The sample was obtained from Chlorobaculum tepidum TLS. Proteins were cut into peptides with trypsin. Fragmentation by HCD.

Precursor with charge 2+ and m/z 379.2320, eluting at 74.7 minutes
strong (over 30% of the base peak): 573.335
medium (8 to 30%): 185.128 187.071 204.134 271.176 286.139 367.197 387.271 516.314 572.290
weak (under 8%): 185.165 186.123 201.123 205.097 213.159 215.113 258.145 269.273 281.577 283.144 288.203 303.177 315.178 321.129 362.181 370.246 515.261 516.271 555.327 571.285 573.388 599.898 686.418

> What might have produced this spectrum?
ALGEVLR
Probability: 0.99

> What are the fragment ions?
  185.128 b2
  185.165 VL-CO internal
  187.071 GE internal
  213.159 VL internal
  271.176 y2-NH3
  286.139 GEV internal
  288.203 y2
  370.246 y3-NH3
  387.271 y3
  516.314 y4
  555.327 y5-H2O
  573.335 y5
  686.418 y6

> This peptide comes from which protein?
Aconitate hydratase B (acn, Q8KEY9), residues 715 to 721.

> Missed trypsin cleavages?
It has none.

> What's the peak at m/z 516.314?
The peak at m/z 516.314 is the ion y4, which here means the last 4 residues (EVLR), charge 1+.

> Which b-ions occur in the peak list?
b2.